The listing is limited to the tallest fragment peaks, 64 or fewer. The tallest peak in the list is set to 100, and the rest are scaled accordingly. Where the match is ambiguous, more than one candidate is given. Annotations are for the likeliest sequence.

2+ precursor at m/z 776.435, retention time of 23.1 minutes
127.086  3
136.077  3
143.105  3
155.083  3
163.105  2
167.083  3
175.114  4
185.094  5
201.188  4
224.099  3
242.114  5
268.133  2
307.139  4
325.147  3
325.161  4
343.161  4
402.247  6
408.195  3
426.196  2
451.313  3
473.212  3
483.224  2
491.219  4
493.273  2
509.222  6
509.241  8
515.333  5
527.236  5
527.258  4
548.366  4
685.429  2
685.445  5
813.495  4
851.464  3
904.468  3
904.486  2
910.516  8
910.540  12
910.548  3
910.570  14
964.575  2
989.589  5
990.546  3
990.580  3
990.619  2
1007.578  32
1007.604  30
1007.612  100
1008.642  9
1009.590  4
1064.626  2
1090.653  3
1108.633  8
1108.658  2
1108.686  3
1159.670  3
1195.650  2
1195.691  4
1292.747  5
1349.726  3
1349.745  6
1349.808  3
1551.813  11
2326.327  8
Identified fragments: y4 = 402.247, y5 +L = 515.333, y7 +GL = 685.429, y8 +Q = 813.495, y9 +P = 910.548, y10 +P = 1007.604, y11 +T = 1108.658, y12 +S = 1195.691, y13 +P = 1292.747, y14 +G = 1349.745, y10-NH3 = 990.580, y11-H2O = 1090.653, b2-H2O = 185.094, b3-H2O = 242.114, b5-H2O = 426.196, b6-H2O = 527.236, int. TGPS = 343.161
Hits:
1. TTGPSTPPQGLLGLGR - confident
Modifications: none
Bonds covered: 10 of 15
Precursor neutral mass: 1550.855 Da
Order not shown by the fragments: G10-L11, G13-R16

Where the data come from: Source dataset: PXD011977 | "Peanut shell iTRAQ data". This sample is of Arachis hypogaea origin. The sample: run type: fraction series; material: shell; extract: high-pH reversed-phase peptide fraction; itraq channels: mixed treatment conditions. The peptides come from proteins digested with trypsin. MS instrument: TripleTOF 5600.